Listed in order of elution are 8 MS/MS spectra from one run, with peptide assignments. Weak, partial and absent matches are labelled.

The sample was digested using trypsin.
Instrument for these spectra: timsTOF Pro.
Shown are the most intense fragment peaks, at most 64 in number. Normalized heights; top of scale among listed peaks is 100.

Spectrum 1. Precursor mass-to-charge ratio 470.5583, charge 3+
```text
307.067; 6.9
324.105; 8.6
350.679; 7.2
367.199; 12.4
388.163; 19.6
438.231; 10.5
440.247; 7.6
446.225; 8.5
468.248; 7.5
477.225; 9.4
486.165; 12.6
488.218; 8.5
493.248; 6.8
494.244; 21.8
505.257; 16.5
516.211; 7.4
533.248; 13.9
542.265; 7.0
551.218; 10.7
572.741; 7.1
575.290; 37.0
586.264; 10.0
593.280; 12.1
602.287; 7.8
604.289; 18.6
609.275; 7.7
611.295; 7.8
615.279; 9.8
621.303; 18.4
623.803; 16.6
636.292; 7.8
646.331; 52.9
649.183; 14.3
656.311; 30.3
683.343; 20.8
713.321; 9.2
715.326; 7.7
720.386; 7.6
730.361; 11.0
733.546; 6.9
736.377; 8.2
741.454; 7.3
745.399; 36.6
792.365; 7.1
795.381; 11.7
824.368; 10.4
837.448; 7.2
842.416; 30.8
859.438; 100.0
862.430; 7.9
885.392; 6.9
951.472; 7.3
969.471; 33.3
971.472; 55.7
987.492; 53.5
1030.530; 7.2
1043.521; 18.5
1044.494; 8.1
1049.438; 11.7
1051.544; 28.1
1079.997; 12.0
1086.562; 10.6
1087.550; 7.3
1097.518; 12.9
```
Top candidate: YC[+57.0215]VQNVAHAYGK - 0.75; other - 0.25
Assignments:
```text
307.067; 6.9 (?)
324.105; 8.6 (b2)
350.679; 7.2 (?)
367.199; 12.4 (y3)
388.163; 19.6 (int. C[+57.0215]VQ)
438.231; 10.5 (y4)
440.247; 7.6 (?)
446.225; 8.5 (?)
468.248; 7.5 (?)
477.225; 9.4 (?)
486.165; 12.6 (?)
488.218; 8.5 (?)
493.248; 6.8 (?)
494.244; 21.8 (?)
505.257; 16.5 (?)
516.211; 7.4 (?)
533.248; 13.9 (?)
542.265; 7.0 (?)
551.218; 10.7 (b4)
572.741; 7.1 (?)
575.290; 37.0 (y5)
586.264; 10.0 (?)
593.280; 12.1 (?)
602.287; 7.8 (?)
604.289; 18.6 (?)
609.275; 7.7 (?)
611.295; 7.8 (?)
615.279; 9.8 (y11-NH3++)
621.303; 18.4 (?)
623.803; 16.6 (y11++)
636.292; 7.8 (?)
646.331; 52.9 (y6)
649.183; 14.3 (?)
656.311; 30.3 (?)
683.343; 20.8 (?)
713.321; 9.2 (?)
715.326; 7.7 (?)
720.386; 7.6 (?)
730.361; 11.0 (?)
733.546; 6.9 (?)
736.377; 8.2 (?)
741.454; 7.3 (?)
745.399; 36.6 (y7)
792.365; 7.1 (?)
795.381; 11.7 (?)
824.368; 10.4 (?)
837.448; 7.2 (?)
842.416; 30.8 (y8-NH3)
859.438; 100.0 (y8)
862.430; 7.9 (?)
885.392; 6.9 (?)
951.472; 7.3 (?)
969.471; 33.3 (?)
971.472; 55.7 (?)
987.492; 53.5 (y9)
1030.530; 7.2 (?)
1043.521; 18.5 (?)
1044.494; 8.1 (?)
1049.438; 11.7 (?)
1051.544; 28.1 (?)
1079.997; 12.0 (?)
1086.562; 10.6 (y10)
1087.550; 7.3 (?)
1097.518; 12.9 (?)
```

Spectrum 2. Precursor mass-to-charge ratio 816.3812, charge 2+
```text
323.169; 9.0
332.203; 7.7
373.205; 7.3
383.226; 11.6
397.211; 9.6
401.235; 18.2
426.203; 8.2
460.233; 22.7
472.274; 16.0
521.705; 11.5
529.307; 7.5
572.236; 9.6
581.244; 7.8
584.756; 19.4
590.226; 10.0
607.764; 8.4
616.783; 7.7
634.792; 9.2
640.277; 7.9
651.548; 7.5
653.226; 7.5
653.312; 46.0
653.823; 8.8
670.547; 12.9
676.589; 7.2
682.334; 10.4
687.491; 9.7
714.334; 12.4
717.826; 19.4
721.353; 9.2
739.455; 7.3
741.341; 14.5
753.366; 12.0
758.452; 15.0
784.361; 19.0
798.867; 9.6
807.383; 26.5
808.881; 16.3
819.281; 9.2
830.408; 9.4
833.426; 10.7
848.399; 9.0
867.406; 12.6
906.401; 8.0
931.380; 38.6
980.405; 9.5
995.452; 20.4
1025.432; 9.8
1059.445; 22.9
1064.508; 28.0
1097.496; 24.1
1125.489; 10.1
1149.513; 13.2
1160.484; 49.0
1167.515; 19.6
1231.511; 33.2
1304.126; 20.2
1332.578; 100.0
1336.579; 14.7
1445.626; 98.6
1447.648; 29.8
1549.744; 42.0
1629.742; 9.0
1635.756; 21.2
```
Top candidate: SVITATQM[+15.9949]METM[+31.9898]IK - 0.85; other - 0.15
Molecular formula: C66H118N16O25S3; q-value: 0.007
Assignments:
```text
323.169; 9.0 (?)
332.203; 7.7 (?)
373.205; 7.3 (?)
383.226; 11.6 (b4-H2O)
397.211; 9.6 (?)
401.235; 18.2 (b4)
426.203; 8.2 (?)
460.233; 22.7 (?)
472.274; 16.0 (b5)
521.705; 11.5 (y8-NH3++)
529.307; 7.5 (?)
572.236; 9.6 (y9-NH3++)
581.244; 7.8 (?)
584.756; 19.4 (?)
590.226; 10.0 (?)
607.764; 8.4 (y10-NH3++)
616.783; 7.7 (?)
634.792; 9.2 (?)
640.277; 7.9 (?)
651.548; 7.5 (?)
653.226; 7.5 (?)
653.312; 46.0 (y5)
653.823; 8.8 (?)
670.547; 12.9 (?)
676.589; 7.2 (?)
682.334; 10.4 (?)
687.491; 9.7 (?)
714.334; 12.4 (y12-H2O++)
717.826; 19.4 (?)
721.353; 9.2 (?)
739.455; 7.3 (?)
741.341; 14.5 (?)
753.366; 12.0 (?)
758.452; 15.0 (?)
784.361; 19.0 (y6)
798.867; 9.6 (?)
807.383; 26.5 (prec-H2O++)
808.881; 16.3 (?)
819.281; 9.2 (?)
830.408; 9.4 (b8-H2O)
833.426; 10.7 (?)
848.399; 9.0 (b8)
867.406; 12.6 (?)
906.401; 8.0 (?)
931.380; 38.6 (y7)
980.405; 9.5 (?)
995.452; 20.4 (y8-CH4SO)
1025.432; 9.8 (?)
1059.445; 22.9 (y8)
1064.508; 28.0 (?)
1097.496; 24.1 (?)
1125.489; 10.1 (?)
1149.513; 13.2 (?)
1160.484; 49.0 (y9)
1167.515; 19.6 (?)
1231.511; 33.2 (y10)
1304.126; 20.2 (?)
1332.578; 100.0 (y11)
1336.579; 14.7 (?)
1445.626; 98.6 (?)
1447.648; 29.8 (?)
1549.744; 42.0 (?)
1629.742; 9.0 (?)
1635.756; 21.2 (?)
```

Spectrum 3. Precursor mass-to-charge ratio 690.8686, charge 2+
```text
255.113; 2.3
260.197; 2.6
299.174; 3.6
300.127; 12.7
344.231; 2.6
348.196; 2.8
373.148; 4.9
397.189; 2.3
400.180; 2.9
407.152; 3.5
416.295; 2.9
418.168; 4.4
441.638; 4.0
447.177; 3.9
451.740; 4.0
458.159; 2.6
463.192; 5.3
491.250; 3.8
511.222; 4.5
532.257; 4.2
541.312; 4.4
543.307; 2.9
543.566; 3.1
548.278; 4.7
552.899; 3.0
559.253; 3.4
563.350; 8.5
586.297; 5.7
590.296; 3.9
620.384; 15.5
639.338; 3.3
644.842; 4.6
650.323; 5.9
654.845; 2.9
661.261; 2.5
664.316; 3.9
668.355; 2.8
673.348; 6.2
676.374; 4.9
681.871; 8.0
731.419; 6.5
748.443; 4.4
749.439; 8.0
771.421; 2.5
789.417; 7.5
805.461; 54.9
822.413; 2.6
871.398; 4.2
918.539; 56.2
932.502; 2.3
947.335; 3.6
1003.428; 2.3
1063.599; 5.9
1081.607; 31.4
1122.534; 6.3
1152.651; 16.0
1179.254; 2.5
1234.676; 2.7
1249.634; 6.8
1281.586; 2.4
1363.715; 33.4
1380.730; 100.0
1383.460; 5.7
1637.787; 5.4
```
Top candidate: [+57.0215]-GNAYLGQGFRIK - 0.70; other - 0.30
Assignments:
```text
255.113; 2.3 (?)
260.197; 2.6 (y2)
299.174; 3.6 (?)
300.127; 12.7 (b3)
344.231; 2.6 (?)
348.196; 2.8 (?)
373.148; 4.9 (?)
397.189; 2.3 (?)
400.180; 2.9 (?)
407.152; 3.5 (?)
416.295; 2.9 (y3)
418.168; 4.4 (?)
441.638; 4.0 (?)
447.177; 3.9 (?)
451.740; 4.0 (?)
458.159; 2.6 (?)
463.192; 5.3 (b4)
491.250; 3.8 (?)
511.222; 4.5 (?)
532.257; 4.2 (?)
541.312; 4.4 (y9++)
543.307; 2.9 (?)
543.566; 3.1 (?)
548.278; 4.7 (?)
552.899; 3.0 (?)
559.253; 3.4 (b5-NH3)
563.350; 8.5 (?)
586.297; 5.7 (?)
590.296; 3.9 (?)
620.384; 15.5 (y5)
639.338; 3.3 (?)
644.842; 4.6 (?)
650.323; 5.9 (?)
654.845; 2.9 (?)
661.261; 2.5 (?)
664.316; 3.9 (?)
668.355; 2.8 (?)
673.348; 6.2 (?)
676.374; 4.9 (?)
681.871; 8.0 (prec-H2O++)
731.419; 6.5 (y6-NH3)
748.443; 4.4 (y6)
749.439; 8.0 (?)
771.421; 2.5 (?)
789.417; 7.5 (?)
805.461; 54.9 (y7)
822.413; 2.6 (?)
871.398; 4.2 (?)
918.539; 56.2 (y8)
932.502; 2.3 (?)
947.335; 3.6 (?)
1003.428; 2.3 (?)
1063.599; 5.9 (?)
1081.607; 31.4 (y9)
1122.534; 6.3 (?)
1152.651; 16.0 (y10)
1179.254; 2.5 (?)
1234.676; 2.7 (?)
1249.634; 6.8 (?)
1281.586; 2.4 (?)
1363.715; 33.4 (?)
1380.730; 100.0 (prec)
1383.460; 5.7 (?)
1637.787; 5.4 (?)
```

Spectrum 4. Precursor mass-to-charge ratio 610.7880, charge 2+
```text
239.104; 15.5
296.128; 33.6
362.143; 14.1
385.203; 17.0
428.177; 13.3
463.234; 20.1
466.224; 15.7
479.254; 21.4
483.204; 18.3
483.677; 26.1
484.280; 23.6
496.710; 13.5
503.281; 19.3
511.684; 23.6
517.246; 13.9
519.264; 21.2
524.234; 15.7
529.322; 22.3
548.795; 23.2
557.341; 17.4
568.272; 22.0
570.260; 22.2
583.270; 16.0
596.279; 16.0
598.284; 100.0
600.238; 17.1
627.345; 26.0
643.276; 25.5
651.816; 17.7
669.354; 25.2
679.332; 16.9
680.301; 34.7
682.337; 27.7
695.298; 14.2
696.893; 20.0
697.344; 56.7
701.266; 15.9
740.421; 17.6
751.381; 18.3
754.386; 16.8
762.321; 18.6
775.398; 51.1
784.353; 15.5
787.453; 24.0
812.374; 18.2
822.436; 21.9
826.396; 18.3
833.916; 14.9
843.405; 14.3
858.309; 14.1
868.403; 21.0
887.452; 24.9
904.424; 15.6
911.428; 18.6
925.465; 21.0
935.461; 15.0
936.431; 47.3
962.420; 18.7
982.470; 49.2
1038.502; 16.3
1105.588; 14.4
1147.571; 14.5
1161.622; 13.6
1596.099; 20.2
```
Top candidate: VANPTDVVEGYG - 0.65; other - 0.35
Assignments:
```text
239.104; 15.5 (y2)
296.128; 33.6 (y3)
362.143; 14.1 (?)
385.203; 17.0 (?)
428.177; 13.3 (int. NPTD)
463.234; 20.1 (?)
466.224; 15.7 (b5-NH3)
479.254; 21.4 (?)
483.204; 18.3 (?)
483.677; 26.1 (?)
484.280; 23.6 (?)
496.710; 13.5 (?)
503.281; 19.3 (?)
511.684; 23.6 (?)
517.246; 13.9 (?)
519.264; 21.2 (?)
524.234; 15.7 (y5)
529.322; 22.3 (?)
548.795; 23.2 (?)
557.341; 17.4 (?)
568.272; 22.0 (?)
570.260; 22.2 (?)
583.270; 16.0 (?)
596.279; 16.0 (?)
598.284; 100.0 (b6)
600.238; 17.1 (?)
627.345; 26.0 (?)
643.276; 25.5 (?)
651.816; 17.7 (?)
669.354; 25.2 (a7)
679.332; 16.9 (b7-H2O)
680.301; 34.7 (?)
682.337; 27.7 (?)
695.298; 14.2 (?)
696.893; 20.0 (?)
697.344; 56.7 (b7)
701.266; 15.9 (?)
740.421; 17.6 (?)
751.381; 18.3 (?)
754.386; 16.8 (?)
762.321; 18.6 (?)
775.398; 51.1 (?)
784.353; 15.5 (?)
787.453; 24.0 (?)
812.374; 18.2 (?)
822.436; 21.9 (?)
826.396; 18.3 (?)
833.916; 14.9 (?)
843.405; 14.3 (?)
858.309; 14.1 (?)
868.403; 21.0 (?)
887.452; 24.9 (?)
904.424; 15.6 (?)
911.428; 18.6 (?)
925.465; 21.0 (b9)
935.461; 15.0 (?)
936.431; 47.3 (y9)
962.420; 18.7 (?)
982.470; 49.2 (b10)
1038.502; 16.3 (?)
1105.588; 14.4 (?)
1147.571; 14.5 (?)
1161.622; 13.6 (?)
1596.099; 20.2 (?)
```

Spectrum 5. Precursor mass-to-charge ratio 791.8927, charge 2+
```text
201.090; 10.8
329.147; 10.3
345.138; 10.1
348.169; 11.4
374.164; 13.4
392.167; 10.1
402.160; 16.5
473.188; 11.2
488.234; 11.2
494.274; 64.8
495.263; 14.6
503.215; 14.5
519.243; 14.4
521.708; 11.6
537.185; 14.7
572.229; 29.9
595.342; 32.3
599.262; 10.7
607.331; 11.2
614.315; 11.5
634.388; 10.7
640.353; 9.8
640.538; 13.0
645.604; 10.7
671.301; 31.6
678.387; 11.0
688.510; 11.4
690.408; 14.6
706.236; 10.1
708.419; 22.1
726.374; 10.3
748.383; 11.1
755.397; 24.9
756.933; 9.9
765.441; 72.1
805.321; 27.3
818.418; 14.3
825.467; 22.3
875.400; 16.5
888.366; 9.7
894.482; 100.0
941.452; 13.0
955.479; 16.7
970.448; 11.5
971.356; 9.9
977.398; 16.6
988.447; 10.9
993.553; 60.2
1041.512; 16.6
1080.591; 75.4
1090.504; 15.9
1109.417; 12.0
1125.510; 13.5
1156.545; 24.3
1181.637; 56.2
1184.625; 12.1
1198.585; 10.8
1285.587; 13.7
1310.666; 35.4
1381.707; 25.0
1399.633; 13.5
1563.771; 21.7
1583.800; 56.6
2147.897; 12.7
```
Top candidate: [+57.0215]-GSAETSVEGLTAIYK - 0.70; other - 0.30
Assignments:
```text
201.090; 10.8 (?)
329.147; 10.3 (?)
345.138; 10.1 (?)
348.169; 11.4 (?)
374.164; 13.4 (a4)
392.167; 10.1 (?)
402.160; 16.5 (b4)
473.188; 11.2 (?)
488.234; 11.2 (?)
494.274; 64.8 (?)
495.263; 14.6 (?)
503.215; 14.5 (b5)
519.243; 14.4 (?)
521.708; 11.6 (?)
537.185; 14.7 (?)
572.229; 29.9 (b6-H2O)
595.342; 32.3 (y5)
599.262; 10.7 (?)
607.331; 11.2 (?)
614.315; 11.5 (?)
634.388; 10.7 (?)
640.353; 9.8 (?)
640.538; 13.0 (?)
645.604; 10.7 (?)
671.301; 31.6 (b7-H2O)
678.387; 11.0 (?)
688.510; 11.4 (?)
690.408; 14.6 (y6-H2O)
706.236; 10.1 (?)
708.419; 22.1 (y6)
726.374; 10.3 (y14-NH3++)
748.383; 11.1 (?)
755.397; 24.9 (?)
756.933; 9.9 (?)
765.441; 72.1 (y7)
805.321; 27.3 (?)
818.418; 14.3 (?)
825.467; 22.3 (?)
875.400; 16.5 (?)
888.366; 9.7 (?)
894.482; 100.0 (y8)
941.452; 13.0 (?)
955.479; 16.7 (?)
970.448; 11.5 (b10-H2O)
971.356; 9.9 (?)
977.398; 16.6 (?)
988.447; 10.9 (b10)
993.553; 60.2 (y9)
1041.512; 16.6 (?)
1080.591; 75.4 (y10)
1090.504; 15.9 (?)
1109.417; 12.0 (?)
1125.510; 13.5 (?)
1156.545; 24.3 (?)
1181.637; 56.2 (y11)
1184.625; 12.1 (?)
1198.585; 10.8 (?)
1285.587; 13.7 (?)
1310.666; 35.4 (y12)
1381.707; 25.0 (y13)
1399.633; 13.5 (?)
1563.771; 21.7 (?)
1583.800; 56.6 (?)
2147.897; 12.7 (?)
```

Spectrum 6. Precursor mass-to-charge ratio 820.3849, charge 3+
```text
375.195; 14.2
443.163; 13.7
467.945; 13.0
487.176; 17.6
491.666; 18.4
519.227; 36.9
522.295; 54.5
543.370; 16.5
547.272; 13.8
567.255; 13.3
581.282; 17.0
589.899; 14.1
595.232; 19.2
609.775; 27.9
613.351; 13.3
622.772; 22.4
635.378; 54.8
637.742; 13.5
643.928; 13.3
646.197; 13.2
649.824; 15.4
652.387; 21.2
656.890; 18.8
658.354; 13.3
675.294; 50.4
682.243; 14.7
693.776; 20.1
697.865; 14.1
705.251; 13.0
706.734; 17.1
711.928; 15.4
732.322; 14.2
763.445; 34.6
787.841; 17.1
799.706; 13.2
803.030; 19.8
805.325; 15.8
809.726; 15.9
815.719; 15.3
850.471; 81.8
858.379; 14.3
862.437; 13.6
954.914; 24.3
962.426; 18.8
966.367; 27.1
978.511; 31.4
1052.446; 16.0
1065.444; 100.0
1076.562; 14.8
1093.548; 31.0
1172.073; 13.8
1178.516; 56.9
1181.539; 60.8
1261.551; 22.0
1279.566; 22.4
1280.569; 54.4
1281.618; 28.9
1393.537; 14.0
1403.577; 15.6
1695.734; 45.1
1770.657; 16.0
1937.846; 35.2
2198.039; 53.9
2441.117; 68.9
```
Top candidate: [+57.0215]-GFESGRC[+57.0215]DVLTSDQSQLYALR - 0.25; GFE[+57.0215]SGRC[+57.0215]DVLTSDQSQLYALR - 0.15; GFESGRC[+57.0215]D[+57.0215]VLTSDQSQLYALR - 0.15; other - 0.45
The peaks do not settle the modification site.
Assignments (top candidate):
```text
375.195; 14.2 (?)
443.163; 13.7 (?)
467.945; 13.0 (?)
487.176; 17.6 (?)
491.666; 18.4 (?)
519.227; 36.9 (?)
522.295; 54.5 (y4)
543.370; 16.5 (?)
547.272; 13.8 (y9++)
567.255; 13.3 (?)
581.282; 17.0 (?)
589.899; 14.1 (?)
595.232; 19.2 (?)
609.775; 27.9 (?)
613.351; 13.3 (?)
622.772; 22.4 (?)
635.378; 54.8 (y5)
637.742; 13.5 (?)
643.928; 13.3 (?)
646.197; 13.2 (?)
649.824; 15.4 (?)
652.387; 21.2 (?)
656.890; 18.8 (?)
658.354; 13.3 (?)
675.294; 50.4 (b12-NH3++)
682.243; 14.7 (?)
693.776; 20.1 (?)
697.865; 14.1 (y12++)
705.251; 13.0 (?)
706.734; 17.1 (?)
711.928; 15.4 (?)
732.322; 14.2 (b13-H2O++)
763.445; 34.6 (y6)
787.841; 17.1 (?)
799.706; 13.2 (?)
803.030; 19.8 (?)
805.325; 15.8 (?)
809.726; 15.9 (?)
815.719; 15.3 (?)
850.471; 81.8 (y7)
858.379; 14.3 (?)
862.437; 13.6 (?)
954.914; 24.3 (?)
962.426; 18.8 (?)
966.367; 27.1 (b8)
978.511; 31.4 (y8)
1052.446; 16.0 (?)
1065.444; 100.0 (b9)
1076.562; 14.8 (?)
1093.548; 31.0 (y9)
1172.073; 13.8 (?)
1178.516; 56.9 (b10)
1181.539; 60.8 (?)
1261.551; 22.0 (b11-H2O)
1279.566; 22.4 (b11)
1280.569; 54.4 (?)
1281.618; 28.9 (y11)
1393.537; 14.0 (?)
1403.577; 15.6 (?)
1695.734; 45.1 (?)
1770.657; 16.0 (?)
1937.846; 35.2 (b17)
2198.039; 53.9 (y19)
2441.117; 68.9 (?)
```

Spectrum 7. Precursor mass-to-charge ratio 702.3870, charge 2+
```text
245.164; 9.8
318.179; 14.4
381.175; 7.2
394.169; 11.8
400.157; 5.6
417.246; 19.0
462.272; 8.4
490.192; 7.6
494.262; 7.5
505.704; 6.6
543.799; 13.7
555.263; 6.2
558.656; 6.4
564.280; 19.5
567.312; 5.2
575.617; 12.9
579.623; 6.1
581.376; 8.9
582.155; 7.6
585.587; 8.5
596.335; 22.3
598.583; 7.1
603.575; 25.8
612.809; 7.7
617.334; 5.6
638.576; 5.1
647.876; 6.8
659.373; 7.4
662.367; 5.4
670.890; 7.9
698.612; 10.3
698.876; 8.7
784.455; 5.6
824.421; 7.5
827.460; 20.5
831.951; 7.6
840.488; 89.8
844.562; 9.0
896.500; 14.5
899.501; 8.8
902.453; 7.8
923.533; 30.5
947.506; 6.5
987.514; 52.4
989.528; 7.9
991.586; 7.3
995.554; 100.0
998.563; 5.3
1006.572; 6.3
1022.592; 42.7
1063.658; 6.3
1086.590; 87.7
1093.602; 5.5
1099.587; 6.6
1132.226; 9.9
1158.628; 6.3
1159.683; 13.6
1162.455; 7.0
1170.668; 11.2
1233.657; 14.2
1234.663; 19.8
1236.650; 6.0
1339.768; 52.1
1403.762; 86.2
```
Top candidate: [+57.0215]-IFVM[+15.9949]PLEQVVR - 0.30; other - 0.70
Assignments:
```text
245.164; 9.8 (?)
318.179; 14.4 (b2)
381.175; 7.2 (?)
394.169; 11.8 (?)
400.157; 5.6 (?)
417.246; 19.0 (b3)
462.272; 8.4 (?)
490.192; 7.6 (?)
494.262; 7.5 (y8++)
505.704; 6.6 (?)
543.799; 13.7 (y9++)
555.263; 6.2 (?)
558.656; 6.4 (?)
564.280; 19.5 (b4)
567.312; 5.2 (int. PLEQV)
575.617; 12.9 (?)
579.623; 6.1 (?)
581.376; 8.9 (?)
582.155; 7.6 (?)
585.587; 8.5 (?)
596.335; 22.3 (?)
598.583; 7.1 (?)
603.575; 25.8 (?)
612.809; 7.7 (?)
617.334; 5.6 (y10++)
638.576; 5.1 (?)
647.876; 6.8 (?)
659.373; 7.4 (?)
662.367; 5.4 (?)
670.890; 7.9 (?)
698.612; 10.3 (?)
698.876; 8.7 (?)
784.455; 5.6 (?)
824.421; 7.5 (?)
827.460; 20.5 (?)
831.951; 7.6 (?)
840.488; 89.8 (y7)
844.562; 9.0 (?)
896.500; 14.5 (?)
899.501; 8.8 (?)
902.453; 7.8 (?)
923.533; 30.5 (?)
947.506; 6.5 (?)
987.514; 52.4 (y8)
989.528; 7.9 (?)
991.586; 7.3 (?)
995.554; 100.0 (?)
998.563; 5.3 (?)
1006.572; 6.3 (?)
1022.592; 42.7 (y9-CH4SO)
1063.658; 6.3 (?)
1086.590; 87.7 (y9)
1093.602; 5.5 (?)
1099.587; 6.6 (?)
1132.226; 9.9 (?)
1158.628; 6.3 (?)
1159.683; 13.6 (?)
1162.455; 7.0 (?)
1170.668; 11.2 (?)
1233.657; 14.2 (y10)
1234.663; 19.8 (y10 iso1)
1236.650; 6.0 (?)
1339.768; 52.1 (?)
1403.762; 86.2 (prec)
```

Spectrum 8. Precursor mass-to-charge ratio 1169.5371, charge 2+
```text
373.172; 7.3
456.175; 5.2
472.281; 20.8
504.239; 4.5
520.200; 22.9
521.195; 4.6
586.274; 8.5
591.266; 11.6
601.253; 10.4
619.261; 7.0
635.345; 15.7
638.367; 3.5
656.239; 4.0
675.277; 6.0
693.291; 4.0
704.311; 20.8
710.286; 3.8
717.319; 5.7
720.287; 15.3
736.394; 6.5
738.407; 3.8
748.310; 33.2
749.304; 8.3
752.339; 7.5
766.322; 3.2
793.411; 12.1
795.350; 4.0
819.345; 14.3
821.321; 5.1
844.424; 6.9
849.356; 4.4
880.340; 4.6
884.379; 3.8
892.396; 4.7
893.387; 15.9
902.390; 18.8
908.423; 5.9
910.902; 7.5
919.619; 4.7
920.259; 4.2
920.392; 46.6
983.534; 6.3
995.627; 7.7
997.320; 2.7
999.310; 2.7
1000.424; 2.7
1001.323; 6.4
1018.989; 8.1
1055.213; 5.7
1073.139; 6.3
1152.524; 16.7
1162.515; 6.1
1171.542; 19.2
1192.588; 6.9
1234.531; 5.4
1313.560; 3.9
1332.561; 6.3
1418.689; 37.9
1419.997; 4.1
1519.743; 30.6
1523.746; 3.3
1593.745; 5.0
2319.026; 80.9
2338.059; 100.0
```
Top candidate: DGEAFVEATPENAVN[+0.9840]GTYPLSR - 0.85; DGEAFVEATPEN[+0.9840]AVNGTYPLSR - 0.10
The peaks do not settle the modification site.
Molecular formula: C101H152N26O38
Assignments (top candidate):
```text
373.172; 7.3 (?)
456.175; 5.2 (?)
472.281; 20.8 (y4)
504.239; 4.5 (?)
520.200; 22.9 (b5)
521.195; 4.6 (?)
586.274; 8.5 (?)
591.266; 11.6 (?)
601.253; 10.4 (b6-H2O)
619.261; 7.0 (b6)
635.345; 15.7 (y5)
638.367; 3.5 (?)
656.239; 4.0 (?)
675.277; 6.0 (?)
693.291; 4.0 (?)
704.311; 20.8 (?)
710.286; 3.8 (?)
717.319; 5.7 (?)
720.287; 15.3 (?)
736.394; 6.5 (y6)
738.407; 3.8 (?)
748.310; 33.2 (b7)
749.304; 8.3 (?)
752.339; 7.5 (?)
766.322; 3.2 (?)
793.411; 12.1 (y7)
795.350; 4.0 (?)
819.345; 14.3 (b8)
821.321; 5.1 (?)
844.424; 6.9 (?)
849.356; 4.4 (?)
880.340; 4.6 (?)
884.379; 3.8 (?)
892.396; 4.7 (a9)
893.387; 15.9 (?)
902.390; 18.8 (b9-H2O)
908.423; 5.9 (?)
910.902; 7.5 (?)
919.619; 4.7 (?)
920.259; 4.2 (?)
920.392; 46.6 (b9)
983.534; 6.3 (?)
995.627; 7.7 (?)
997.320; 2.7 (?)
999.310; 2.7 (?)
1000.424; 2.7 (?)
1001.323; 6.4 (?)
1018.989; 8.1 (y19++)
1055.213; 5.7 (?)
1073.139; 6.3 (?)
1152.524; 16.7 (?)
1162.515; 6.1 (?)
1171.542; 19.2 (?)
1192.588; 6.9 (y11)
1234.531; 5.4 (?)
1313.560; 3.9 (b13-H2O)
1332.561; 6.3 (?)
1418.689; 37.9 (y13)
1419.997; 4.1 (?)
1519.743; 30.6 (y14)
1523.746; 3.3 (?)
1593.745; 5.0 (?)
2319.026; 80.9 (?)
2338.059; 100.0 (prec)
```